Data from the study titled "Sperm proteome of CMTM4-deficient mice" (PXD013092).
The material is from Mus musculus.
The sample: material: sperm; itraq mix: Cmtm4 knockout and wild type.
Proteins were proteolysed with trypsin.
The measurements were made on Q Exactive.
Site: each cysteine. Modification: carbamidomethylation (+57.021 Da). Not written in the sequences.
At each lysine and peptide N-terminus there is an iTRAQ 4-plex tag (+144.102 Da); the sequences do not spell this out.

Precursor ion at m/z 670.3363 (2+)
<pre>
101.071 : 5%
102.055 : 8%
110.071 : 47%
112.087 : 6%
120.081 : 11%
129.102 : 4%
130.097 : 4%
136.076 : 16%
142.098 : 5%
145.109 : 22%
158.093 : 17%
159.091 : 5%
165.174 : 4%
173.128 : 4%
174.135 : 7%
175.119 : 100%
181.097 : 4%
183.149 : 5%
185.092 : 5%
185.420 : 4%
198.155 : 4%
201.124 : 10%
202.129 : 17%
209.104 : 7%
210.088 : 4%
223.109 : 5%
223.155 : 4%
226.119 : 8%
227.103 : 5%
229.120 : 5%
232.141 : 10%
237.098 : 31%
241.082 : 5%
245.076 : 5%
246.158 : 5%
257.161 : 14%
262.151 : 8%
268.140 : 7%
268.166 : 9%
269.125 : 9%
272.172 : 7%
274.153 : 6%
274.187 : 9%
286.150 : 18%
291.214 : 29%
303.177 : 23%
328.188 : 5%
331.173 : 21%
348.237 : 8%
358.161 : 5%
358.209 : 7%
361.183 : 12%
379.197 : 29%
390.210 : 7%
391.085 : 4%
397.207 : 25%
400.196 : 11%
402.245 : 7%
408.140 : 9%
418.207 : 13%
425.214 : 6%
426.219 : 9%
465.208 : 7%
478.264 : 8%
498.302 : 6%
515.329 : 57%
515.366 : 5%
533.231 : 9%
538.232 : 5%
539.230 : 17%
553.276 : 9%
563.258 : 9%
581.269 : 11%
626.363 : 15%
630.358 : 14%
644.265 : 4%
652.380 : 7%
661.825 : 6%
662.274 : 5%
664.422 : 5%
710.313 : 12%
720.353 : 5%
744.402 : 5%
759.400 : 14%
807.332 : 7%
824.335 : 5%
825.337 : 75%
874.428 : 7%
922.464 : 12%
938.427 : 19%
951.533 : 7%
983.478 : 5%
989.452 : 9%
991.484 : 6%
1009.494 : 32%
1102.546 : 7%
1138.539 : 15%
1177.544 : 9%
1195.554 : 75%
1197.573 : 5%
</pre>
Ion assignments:
101.071 Q immonium
102.055 E immonium
112.087 R-NH3 immonium
136.076 Y immonium
145.109 intact tag
158.093 y1-NH3
174.135 a1
175.119 y1
201.124 internal DL-CO
202.129 b1
229.120 internal DL
245.076 internal ED
286.150 y2-NH3
303.177 y2
328.188 internal DLV
331.173 b2
358.161 internal EDL
390.210 a3
400.196 b3-H2O
402.245 y3
408.140 internal YED
418.207 b3
498.302 y4-NH3
515.329 y4
553.276 a4
563.258 b4-H2O
581.269 b4
630.358 y5
661.825 precursor-NH3^2
710.313 b5
759.400 y6
807.332 b6-H2O
825.337 b6
922.464 y7
938.427 b7
991.484 y8-H2O
1009.494 y8
1138.539 y9
Matches:
* GESYEDLVQR (99%)
Mods: only the fixed ones
Molecular formula: C54[13C]3H90N15[15N]O21
Calculated mass: 1338.6537 Da
Precursor error: +3.2 ppm
Intensity explained: 51%
Bond coverage: 9 of 9